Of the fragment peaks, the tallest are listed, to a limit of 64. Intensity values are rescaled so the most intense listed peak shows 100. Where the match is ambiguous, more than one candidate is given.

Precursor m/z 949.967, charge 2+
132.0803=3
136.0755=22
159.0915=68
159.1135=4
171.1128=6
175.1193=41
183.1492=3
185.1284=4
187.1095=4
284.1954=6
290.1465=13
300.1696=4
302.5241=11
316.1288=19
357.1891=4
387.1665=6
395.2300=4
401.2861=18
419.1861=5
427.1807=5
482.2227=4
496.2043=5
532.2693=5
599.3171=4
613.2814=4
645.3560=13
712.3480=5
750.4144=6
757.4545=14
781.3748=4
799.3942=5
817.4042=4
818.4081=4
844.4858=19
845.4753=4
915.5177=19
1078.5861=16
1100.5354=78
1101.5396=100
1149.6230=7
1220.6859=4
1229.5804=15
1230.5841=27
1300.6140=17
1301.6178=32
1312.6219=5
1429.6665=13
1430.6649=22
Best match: LGLWEAEPWGDILEDR
How sure: very high, 99%
Modifications: none
Formula: C87H127N21O27
Explained intensity: 66%
Bond coverage: 12 of 15
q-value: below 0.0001
Residues the ladder does not order: L1-G2, P8-W9, G10-D11
What each peak is:
159.0915: imm. W
171.1128: b2
175.1193: y1
284.1954: b3
290.1465: y2
300.1696: int(LW)
316.1288: int(WE)
357.1891: int(GLW)
387.1665: int(WEA)
419.1861: y3
427.1807: int(EAEP)
532.2693: y4
599.3171: b5
645.3560: y5
781.3748: b7-H2O
799.3942: b7
817.4042: y7
818.4081: y7 iso1
1100.5354: y9
1101.5396: y9 iso1
1229.5804: y10
1300.6140: y11
1429.6665: y12
1430.6649: y12 iso1

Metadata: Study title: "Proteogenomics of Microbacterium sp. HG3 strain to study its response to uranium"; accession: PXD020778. Species sampled: Microbacterium sp. The sample: strain: HG3. The protease used was trypsin. Run on Q Exactive HF.